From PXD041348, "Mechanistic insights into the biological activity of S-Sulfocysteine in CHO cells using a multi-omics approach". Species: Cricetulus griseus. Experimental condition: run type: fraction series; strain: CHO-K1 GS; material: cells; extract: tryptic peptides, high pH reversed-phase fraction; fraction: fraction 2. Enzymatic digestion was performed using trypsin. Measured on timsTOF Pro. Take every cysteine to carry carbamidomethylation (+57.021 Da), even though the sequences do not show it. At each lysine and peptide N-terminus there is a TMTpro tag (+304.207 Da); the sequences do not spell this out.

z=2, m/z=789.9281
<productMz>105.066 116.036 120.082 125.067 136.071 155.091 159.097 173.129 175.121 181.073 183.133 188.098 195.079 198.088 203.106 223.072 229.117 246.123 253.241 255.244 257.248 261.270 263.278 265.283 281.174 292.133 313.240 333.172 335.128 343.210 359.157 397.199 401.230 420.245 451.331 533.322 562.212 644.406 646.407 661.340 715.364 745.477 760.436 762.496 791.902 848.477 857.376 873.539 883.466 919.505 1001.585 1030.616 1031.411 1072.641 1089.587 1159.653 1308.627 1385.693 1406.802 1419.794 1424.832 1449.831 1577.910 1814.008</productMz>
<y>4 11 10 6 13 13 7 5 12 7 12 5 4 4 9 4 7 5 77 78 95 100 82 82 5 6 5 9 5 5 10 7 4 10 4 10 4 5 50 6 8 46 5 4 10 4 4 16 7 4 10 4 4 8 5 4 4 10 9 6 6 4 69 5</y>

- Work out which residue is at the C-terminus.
  Residue: leucine or isoleucine (L/I).

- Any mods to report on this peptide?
  No, none.

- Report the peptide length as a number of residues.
  Peptide length = 11 residues.

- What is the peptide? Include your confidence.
  1. DLLVQQASQCL 99%

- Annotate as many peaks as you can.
  292.133 (y2), 420.245 (b1), 533.322 (b2), 646.407 (b3), 745.477 (b4), 873.539 (b5), 1001.585 (b6), 1072.641 (b7), 1159.653 (b8)

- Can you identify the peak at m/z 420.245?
  The signal at m/z 420.245 is annotated b1: the first residue (D), charge 1+.

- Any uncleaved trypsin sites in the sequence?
  No missed cleavages.

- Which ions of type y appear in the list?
  y2.